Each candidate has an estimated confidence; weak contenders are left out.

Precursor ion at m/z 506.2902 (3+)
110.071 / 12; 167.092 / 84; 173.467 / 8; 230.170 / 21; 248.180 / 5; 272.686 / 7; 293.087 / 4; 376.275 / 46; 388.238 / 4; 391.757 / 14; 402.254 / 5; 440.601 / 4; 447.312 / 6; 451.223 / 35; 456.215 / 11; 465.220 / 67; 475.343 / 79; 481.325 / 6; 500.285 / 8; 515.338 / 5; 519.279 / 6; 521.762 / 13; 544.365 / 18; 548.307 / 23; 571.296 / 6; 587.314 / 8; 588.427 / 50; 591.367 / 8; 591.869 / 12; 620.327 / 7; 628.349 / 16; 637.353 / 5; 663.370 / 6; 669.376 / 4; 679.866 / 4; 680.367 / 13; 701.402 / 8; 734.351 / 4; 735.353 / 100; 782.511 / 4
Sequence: [TMT6plex]-GTMTDH[Carbamidomethyl]LVK[TMT6plex] [fairly high]
Calculated mass: 1515.8485 Da
Precursor mass error: +0.2 ppm
Explained intensity: 60%
Bond coverage: 7 of 8
Protein: Superoxide dismutase [Cu-Zn] (CTHT_0013440, G0S1F8)
Position in protein: 98-106
Taxon: Chaetomium thermophilum
Residues the ladder does not order: G1-T2
Interpreted peaks:
Imm-H	110.07
intact tag	230.17
y1	376.28
b2	388.24
y4^2	391.76
b6-H2O^2	456.22
b6^2	465.22
y2	475.34
parent-H2O^3	500.29
b3	519.28
b7^2	521.76
b8^2	571.30
y3	588.43
b4	620.33
b5	735.35
y4	782.51

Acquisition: Source organism: Thermochaetoides thermophila. The sample: strain: CGMCC 3.17990; material: mycelium; medium: CCM medium; time: 3 days growth; temperature: 30, 50 and 55 °C mixed in one TMT set; fraction: 5. Proteolytic enzyme: trypsin. Instrument: Q Exactive Plus; fragmentation: HCD.